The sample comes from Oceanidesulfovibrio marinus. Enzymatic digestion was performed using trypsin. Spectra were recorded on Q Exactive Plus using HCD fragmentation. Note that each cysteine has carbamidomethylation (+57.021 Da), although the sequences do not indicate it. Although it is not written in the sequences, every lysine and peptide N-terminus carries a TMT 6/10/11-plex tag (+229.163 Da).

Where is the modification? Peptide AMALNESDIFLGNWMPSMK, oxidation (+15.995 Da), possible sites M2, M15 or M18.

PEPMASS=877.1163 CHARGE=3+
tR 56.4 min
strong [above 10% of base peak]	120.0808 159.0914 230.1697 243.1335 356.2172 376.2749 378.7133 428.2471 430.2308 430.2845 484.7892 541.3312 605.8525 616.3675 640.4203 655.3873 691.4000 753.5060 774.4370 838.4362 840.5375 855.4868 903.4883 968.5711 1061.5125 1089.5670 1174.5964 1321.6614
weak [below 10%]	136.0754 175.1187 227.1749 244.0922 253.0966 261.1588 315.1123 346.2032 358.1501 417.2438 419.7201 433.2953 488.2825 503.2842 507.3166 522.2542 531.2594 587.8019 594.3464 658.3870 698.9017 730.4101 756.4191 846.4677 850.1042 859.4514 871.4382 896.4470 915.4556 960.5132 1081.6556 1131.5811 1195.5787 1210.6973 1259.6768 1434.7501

The position is M15, as in AMALNESDIFLGNWM[Oxidation]PSMK. For y2 at 507.3166, y3 at 594.3464 and y4 at 691.4000, M15 gives a match and placement on M18 gives none. b4 at 616.3675, b8 at 1061.5125 and b9 at 1174.5964 can be matched with the modification on M15, but not with it on M2.

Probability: 0.99
Fragment annotation: F immonium (120.0808), W immonium (159.0914), tag ion (230.1697), y4 2+ (346.2032), int GNW (358.1501), y1 (376.2749), y5 2+ (419.7201), b3 (503.2842), y2 (507.3166), y3 (594.3464), b4 (616.3675), y4 (691.4000), b5 (730.4101), y5-CH4SO (774.4370), y5 (838.4362), b6 (859.4514), precursor-NH3 3+ (871.4382), y6-CH4SO (960.5132), b8 (1061.5125), y8-CH4SO (1131.5811), b9 (1174.5964), y8 (1195.5787), b10 (1321.6614), b11 (1434.7501)
Looks chimeric with: SIPLISPGCSEGIWGSTGLALER/3 at m/z 877.14, with y1 (175.1187), y3 (417.2438), b2 (430.2845), y4 (488.2825), b4 (640.4203), y6 (658.3870), b5 (753.5060), b6 (840.5375), y8 (846.4677), y9 (903.4883), y10 (1089.5670), y12 (1259.6768)